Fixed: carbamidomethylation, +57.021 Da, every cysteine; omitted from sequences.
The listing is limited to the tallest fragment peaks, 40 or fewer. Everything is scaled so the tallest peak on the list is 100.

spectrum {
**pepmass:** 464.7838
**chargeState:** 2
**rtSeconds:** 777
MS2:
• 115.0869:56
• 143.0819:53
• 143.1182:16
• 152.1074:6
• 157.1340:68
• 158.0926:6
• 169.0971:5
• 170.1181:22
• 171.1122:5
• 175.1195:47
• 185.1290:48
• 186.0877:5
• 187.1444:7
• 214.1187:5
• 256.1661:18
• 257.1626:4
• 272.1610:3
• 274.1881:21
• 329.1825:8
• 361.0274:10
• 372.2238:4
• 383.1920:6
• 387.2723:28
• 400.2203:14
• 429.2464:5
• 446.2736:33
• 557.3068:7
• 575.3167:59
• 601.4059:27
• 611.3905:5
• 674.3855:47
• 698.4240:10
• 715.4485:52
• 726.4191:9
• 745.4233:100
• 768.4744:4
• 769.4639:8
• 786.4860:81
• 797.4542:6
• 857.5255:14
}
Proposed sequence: AAANK[+86.0368]LVR
Confidence in the match: 0.90
Other contenders: n/a
Modifications: hydroxyisobutyrylation on K5 | Molecular formula: C40H73N13O12 | Cleavages seen: 7 of 7 | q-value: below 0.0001 | Order not shown by the fragments: none
Fragment assignments: y1+ 175.12, y2+ 274.19, y3+ 387.27, y4+ 601.41, y5+ 715.45, y6+ 786.49, y7+ 857.53, b2+ 143.08, b3+ 214.12, y1-NH3+ 158.09, y2-NH3+ 257.16, y5-NH3+ 698.42, y6-NH3+ 769.46, a2+ 115.09, internal-AN 186.09, internal-NK[+86.0368] 329.18, internal-ANK[+86.0368] 400.22

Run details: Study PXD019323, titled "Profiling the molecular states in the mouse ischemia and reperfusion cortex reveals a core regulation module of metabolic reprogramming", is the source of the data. Sample origin: Mus musculus. The peptides result from digestion with trypsin. The peptide ions were fragmented by HCD; the mass spectrometer was Q Exactive Plus.